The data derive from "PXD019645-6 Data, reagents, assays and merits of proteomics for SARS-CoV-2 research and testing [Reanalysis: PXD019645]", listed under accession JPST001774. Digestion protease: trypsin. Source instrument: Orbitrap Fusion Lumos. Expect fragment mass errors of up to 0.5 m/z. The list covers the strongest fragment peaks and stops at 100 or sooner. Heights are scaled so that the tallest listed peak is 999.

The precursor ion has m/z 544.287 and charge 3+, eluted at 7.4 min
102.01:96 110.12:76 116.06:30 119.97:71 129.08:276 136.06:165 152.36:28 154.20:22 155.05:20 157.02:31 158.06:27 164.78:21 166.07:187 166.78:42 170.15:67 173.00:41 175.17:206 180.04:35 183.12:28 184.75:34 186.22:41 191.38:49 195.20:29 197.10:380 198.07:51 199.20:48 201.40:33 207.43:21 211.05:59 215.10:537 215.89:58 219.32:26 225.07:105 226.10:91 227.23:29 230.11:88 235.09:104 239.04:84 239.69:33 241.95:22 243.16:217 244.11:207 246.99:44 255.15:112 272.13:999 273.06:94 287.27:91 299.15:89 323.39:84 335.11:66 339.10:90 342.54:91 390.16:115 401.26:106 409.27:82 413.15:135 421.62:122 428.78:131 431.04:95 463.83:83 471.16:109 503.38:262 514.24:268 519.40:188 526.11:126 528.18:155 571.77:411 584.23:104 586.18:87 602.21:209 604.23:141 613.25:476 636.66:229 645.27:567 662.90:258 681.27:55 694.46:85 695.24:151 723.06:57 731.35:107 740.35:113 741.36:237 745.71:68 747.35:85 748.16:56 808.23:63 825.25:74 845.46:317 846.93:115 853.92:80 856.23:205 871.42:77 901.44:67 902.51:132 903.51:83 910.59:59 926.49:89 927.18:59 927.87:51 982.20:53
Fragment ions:
ion	m/z
y1	175.17
y2	272.13
y3	401.26
y4	514.24
y5	613.25
y6	741.36
y7++	428.78
y9++	528.18
y10++	571.77
y11++	645.27
y12++	695.24
b2	243.16
y1-H2O	157.02
y2-NH3	255.15
b2-H2O	225.07
b4-H2O	471.16
a1	102.01
a2	215.10
Peptide matches:
* ELVM[Oxidation]SQADKVIEPR, probability 0.99
Calculated mass: 1629.8396 Da
Explained intensity: 39%
Bond coverage: 11 of 13
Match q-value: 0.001
Neutral mass: 1629.839 Da